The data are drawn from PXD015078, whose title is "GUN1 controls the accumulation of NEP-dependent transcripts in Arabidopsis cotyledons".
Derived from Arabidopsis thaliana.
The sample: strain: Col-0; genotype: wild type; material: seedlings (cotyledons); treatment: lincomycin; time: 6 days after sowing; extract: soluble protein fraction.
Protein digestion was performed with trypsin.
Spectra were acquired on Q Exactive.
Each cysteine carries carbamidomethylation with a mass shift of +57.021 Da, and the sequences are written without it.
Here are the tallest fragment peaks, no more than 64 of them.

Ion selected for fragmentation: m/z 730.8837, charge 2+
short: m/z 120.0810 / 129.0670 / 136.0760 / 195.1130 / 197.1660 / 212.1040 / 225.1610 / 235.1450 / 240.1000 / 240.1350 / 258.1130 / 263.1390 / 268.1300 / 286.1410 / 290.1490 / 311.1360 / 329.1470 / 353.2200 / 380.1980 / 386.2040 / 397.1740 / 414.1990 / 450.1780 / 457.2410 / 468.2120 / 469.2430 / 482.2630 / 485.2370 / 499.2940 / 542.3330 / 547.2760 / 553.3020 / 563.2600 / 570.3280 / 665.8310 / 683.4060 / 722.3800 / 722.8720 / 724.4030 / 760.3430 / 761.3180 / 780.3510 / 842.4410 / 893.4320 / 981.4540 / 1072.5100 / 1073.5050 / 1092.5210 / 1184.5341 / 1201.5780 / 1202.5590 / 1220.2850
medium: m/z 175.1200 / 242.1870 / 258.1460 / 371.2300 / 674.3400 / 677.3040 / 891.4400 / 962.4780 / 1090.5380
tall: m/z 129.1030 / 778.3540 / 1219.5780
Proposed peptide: IKEQAITNLCDR (confident, 99%)
Monoisotopic mass: 1459.7453 Da; Precursor error: +5.2 ppm; Cleavages seen: 11 of 11; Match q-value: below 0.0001; Residues whose order the peaks leave open: none
Fragment assignments: 175.1200 is y1, 290.1490 is y2, 450.1780 is y3, 563.2600 is y4, 677.3040 is y5, 778.3540 is y6, 891.4400 is y7, 962.4780 is y8, 1090.5380 is y9, 1219.5780 is y10, 674.3400 is y11^2, 242.1870 is b2, 371.2300 is b3, 499.2940 is b4, 570.3280 is b5, 683.4060 is b6, 760.3430 is y6-H2O, 761.3180 is y6-NH3, 1072.5100 is y9-H2O, 1073.5050 is y9-NH3, 1201.5780 is y10-H2O, 1202.5590 is y10-NH3, 665.8310 is y11-NH3^2, 225.1610 is b2-NH3, 353.2200 is b3-H2O, 482.2630 is b4-NH3, 553.3020 is b5-NH3, 542.3330 is a5, 722.3800 is prec-NH3^2, 240.1350 is internal KE-H2O, 258.1460 is internal KE, 311.1360 is internal EQA-H2O, 329.1470 is internal EQA, 386.2040 is internal KEQ, 457.2410 is internal KEQA